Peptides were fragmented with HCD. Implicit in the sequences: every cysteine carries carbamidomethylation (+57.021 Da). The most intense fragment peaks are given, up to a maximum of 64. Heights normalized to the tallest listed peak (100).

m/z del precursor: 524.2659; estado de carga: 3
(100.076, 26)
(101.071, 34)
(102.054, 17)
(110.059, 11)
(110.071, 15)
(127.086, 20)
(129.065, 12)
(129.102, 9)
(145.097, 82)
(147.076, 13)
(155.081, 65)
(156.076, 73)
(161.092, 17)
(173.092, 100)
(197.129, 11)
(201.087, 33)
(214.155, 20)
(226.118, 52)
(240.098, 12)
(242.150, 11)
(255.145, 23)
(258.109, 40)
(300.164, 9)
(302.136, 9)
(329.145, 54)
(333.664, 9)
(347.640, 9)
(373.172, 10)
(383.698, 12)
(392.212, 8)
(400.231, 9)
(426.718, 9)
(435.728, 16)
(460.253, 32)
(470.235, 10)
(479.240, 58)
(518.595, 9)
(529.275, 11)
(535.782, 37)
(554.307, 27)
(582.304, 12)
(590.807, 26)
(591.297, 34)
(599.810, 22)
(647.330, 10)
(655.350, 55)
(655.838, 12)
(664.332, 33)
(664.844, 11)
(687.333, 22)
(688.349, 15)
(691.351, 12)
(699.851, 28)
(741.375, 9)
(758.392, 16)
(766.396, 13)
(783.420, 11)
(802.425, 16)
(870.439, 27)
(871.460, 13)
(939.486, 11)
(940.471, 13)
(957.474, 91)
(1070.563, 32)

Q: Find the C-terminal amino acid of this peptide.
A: Residue: histidine (H).

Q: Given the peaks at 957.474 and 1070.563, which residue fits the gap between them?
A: Taking the difference yields 113.089, in agreement with leucine or isoleucine (L/I), residue mass 113.084.

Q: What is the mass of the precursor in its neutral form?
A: First m/z − 1.00728, then × 3: 1569.776 Da.

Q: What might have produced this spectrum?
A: ATAEQISSQTGNKVH (confidence 99%)

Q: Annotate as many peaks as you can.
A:
101.071	immonium Q
102.054	immonium E
110.071	immonium H
145.097	a2
155.081	b2-H2O
156.076	y1
173.092	b2
201.087	internal-AE
214.155	internal-QI-CO
226.118	b3-H2O
240.098	internal-EQ-H2O
242.150	internal-QI
255.145	y2
258.109	internal-EQ
300.164	internal-GNK
302.136	internal-TAE
329.145	internal-AEQ
373.172	b4
383.698	y7-NH3 2+
392.212	y7 2+
426.718	y8-H2O 2+
435.728	y8 2+
470.235	y9-H2O 2+
479.240	y9 2+
518.595	prec-NH3 3+
535.782	y10 2+
554.307	y5
590.807	y11-H2O 2+
591.297	y11-NH3 2+
599.810	y11 2+
655.350	y6
664.332	y12 2+
699.851	y13 2+
741.375	y14-H2O 2+
783.420	y7
870.439	y8
957.474	y9
1070.563	y10

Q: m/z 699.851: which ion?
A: What appears at m/z 699.851 is y13 2+, namely the last 13 residues (AEQISSQTGNKVH), charge 2+.

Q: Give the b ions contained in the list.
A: b2 and b4.